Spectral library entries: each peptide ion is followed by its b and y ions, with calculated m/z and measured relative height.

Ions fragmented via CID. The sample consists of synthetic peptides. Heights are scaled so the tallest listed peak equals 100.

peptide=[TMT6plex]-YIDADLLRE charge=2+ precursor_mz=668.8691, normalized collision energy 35
304.162=2 = y2
393.234=11 = b1
417.246=2 = y3
472.756=1 = y8(2+)
506.318=10 = b2
530.330=100 = y4
595.343=40 = b8(2+)
621.345=87 = b3
645.357=7 = y5
692.382=4 = b4
716.394=69 = y6
807.409=92 = b5
831.421=7 = y7
920.493=16 = b6
944.505=11 = y8
1033.577=8 = b7

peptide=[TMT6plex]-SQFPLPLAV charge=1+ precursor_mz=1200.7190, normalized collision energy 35
399.260=4 = y4
445.261=16 = b2
592.329=53 = b3
609.397=6 = y6
689.382=14 = b4
756.465=7 = y7
802.466=100 = b5
884.524=2 = y8
899.519=4 = b6
1012.603=64 = b7
1083.640=63 = b8

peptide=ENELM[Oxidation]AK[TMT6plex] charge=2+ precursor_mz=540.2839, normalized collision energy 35
244.093=2 = b2
354.220=12 = y4(2+)
373.135=9 = b3
376.276=60 = y1
418.741=5 = y5(2+)
447.313=100 = y2
475.763=4 = y6(2+)
486.219=10 = b4
594.348=58 = y3
633.255=11 = b5
704.292=6 = b6
707.432=12 = y4
836.475=4 = y5

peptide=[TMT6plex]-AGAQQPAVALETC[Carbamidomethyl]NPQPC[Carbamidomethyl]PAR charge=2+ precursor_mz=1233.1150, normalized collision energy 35
358.229=2 = b2
429.266=12 = b3
557.324=24 = b4
600.292=11 = y5
600.766=3 = y10(2+)
685.383=61 = b5
757.348=1 = y13(2+)
782.436=3 = b6
806.882=1 = y14(2+)
825.404=34 = y7
853.473=23 = b7
939.447=9 = y8
952.541=45 = b8
1023.578=22 = b9
1054.504=1 = y19(2+)
1099.477=11 = y9
1136.662=15 = b10
1200.525=39 = y10
1265.705=19 = b11
1329.567=17 = y11
1366.753=8 = b12
1442.651=33 = y12
1513.689=71 = y13
1526.783=3 = b13
1612.757=11 = y14
1640.826=20 = b14
1683.794=7 = y15
1737.879=1 = b15
1780.847=100 = y16
1865.938=16 = b16
1908.906=12 = y17

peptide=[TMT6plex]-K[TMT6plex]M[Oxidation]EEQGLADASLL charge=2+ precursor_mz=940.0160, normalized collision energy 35
587.428=3 = b1
589.319=4 = y6
645.860=11 = b7(2+)
681.379=13 = b8(2+)
738.892=100 = b9(2+)
759.425=2 = y8
774.411=35 = b10(2+)
817.927=55 = b11(2+)
863.506=3 = b3
874.469=28 = b12(2+)
887.483=2 = y9
992.549=4 = b4
1120.607=4 = b5
1177.629=1 = b6
1290.713=4 = b7
1361.750=2 = b8

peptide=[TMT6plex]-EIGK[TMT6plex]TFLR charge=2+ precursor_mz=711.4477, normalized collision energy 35
288.203=3 = y2
359.213=44 = b1
435.271=8 = y3
443.792=11 = b4(2+)
447.292=2 = y5(2+)
472.297=23 = b2
475.803=6 = y6(2+)
494.316=12 = b5(2+)
529.318=7 = b3
532.345=100 = y7(2+)
536.319=13 = y4
567.850=51 = b6(2+)
624.392=68 = b7(2+)
886.576=11 = b4
893.577=7 = y5
950.598=46 = y6
987.624=8 = b5
1063.682=52 = y7
1134.692=19 = b6
1247.776=51 = b7

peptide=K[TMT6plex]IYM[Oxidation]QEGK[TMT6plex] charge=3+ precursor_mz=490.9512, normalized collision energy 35
281.674=1 = y3(2+)
317.710=2 = b3(2+)
345.703=12 = y4(2+)
376.276=18 = y1
391.228=42 = b4(2+)
419.221=20 = y5(2+)
433.297=70 = y2
455.257=37 = b5(2+)
471.349=32 = b2
500.752=18 = y6(2+)
519.778=100 = b6(2+)
548.289=8 = b7(2+)
557.294=1 = y7(2+)
562.340=23 = y3
634.413=16 = b3
690.398=17 = y4
781.448=11 = b4
837.434=1 = y5
909.507=1 = b5

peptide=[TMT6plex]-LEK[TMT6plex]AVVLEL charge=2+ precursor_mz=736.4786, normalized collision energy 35
343.254=2 = b1
450.800=15 = b4(2+)
472.297=4 = b2
500.334=49 = b5(2+)
549.868=78 = b6(2+)
606.410=65 = b7(2+)
670.931=100 = b8(2+)
829.555=1 = b3
900.592=2 = b4
999.660=6 = b5
1000.660=5 = y7
1098.729=5 = b6
1129.703=2 = y8
1211.813=2 = b7